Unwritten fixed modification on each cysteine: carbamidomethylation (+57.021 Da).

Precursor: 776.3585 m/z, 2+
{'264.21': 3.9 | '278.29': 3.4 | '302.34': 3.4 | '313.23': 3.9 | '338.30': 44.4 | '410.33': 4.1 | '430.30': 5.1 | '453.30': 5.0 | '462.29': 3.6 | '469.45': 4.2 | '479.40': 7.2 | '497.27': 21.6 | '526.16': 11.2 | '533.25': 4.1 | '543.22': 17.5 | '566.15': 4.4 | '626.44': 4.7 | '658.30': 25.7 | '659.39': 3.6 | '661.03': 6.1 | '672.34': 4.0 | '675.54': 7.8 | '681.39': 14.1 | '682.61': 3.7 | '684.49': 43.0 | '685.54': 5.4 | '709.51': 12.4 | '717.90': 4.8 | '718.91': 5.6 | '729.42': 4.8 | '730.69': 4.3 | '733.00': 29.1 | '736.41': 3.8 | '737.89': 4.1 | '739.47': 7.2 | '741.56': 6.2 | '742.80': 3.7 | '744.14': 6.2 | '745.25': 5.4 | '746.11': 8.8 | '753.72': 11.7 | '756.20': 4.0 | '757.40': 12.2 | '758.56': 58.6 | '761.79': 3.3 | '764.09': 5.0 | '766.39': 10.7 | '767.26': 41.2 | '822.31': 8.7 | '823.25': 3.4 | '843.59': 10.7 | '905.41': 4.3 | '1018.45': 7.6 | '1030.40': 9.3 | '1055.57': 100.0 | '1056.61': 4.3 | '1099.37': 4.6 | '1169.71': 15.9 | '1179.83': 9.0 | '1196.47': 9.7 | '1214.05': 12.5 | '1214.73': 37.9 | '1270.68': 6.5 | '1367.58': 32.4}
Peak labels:
338.30 y2 +YR
453.30 y3 +D
729.42 y5 +YL
843.59 y6 +N
1055.57 y8 +PD
1169.71 y9 +N
1270.68 y10 +T
1367.58 y11 +P
684.49 y11^2
733.00 y12^2 +P
497.27 b5
709.51 b7 +PD
1214.73 b11
264.21 b3-18
479.40 b5-18
1196.47 b11-18
469.45 a5
681.39 a7
767.26 prec-18^2
1056.61 y8 M+1
Shortlist:
* SPPTNPDNYLDYR (99%)
Theoretical neutral mass: 1550.7001 Da | Error: +1.5 ppm | Share of listed intensity explained: 56% | Cleavages seen: 9 of 12 | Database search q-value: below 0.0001

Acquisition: The sample comes from Verticillium longisporum. The sample: strain: Vl43; material: culture supernatant (exoproteome); medium: simulated xylem medium; time: 4 days in test medium after 4 days pre-culture. Protease used: trypsin. These are CID spectra acquired on LTQ Orbitrap Velos. Fragment m/z values are accurate only to about 0.5.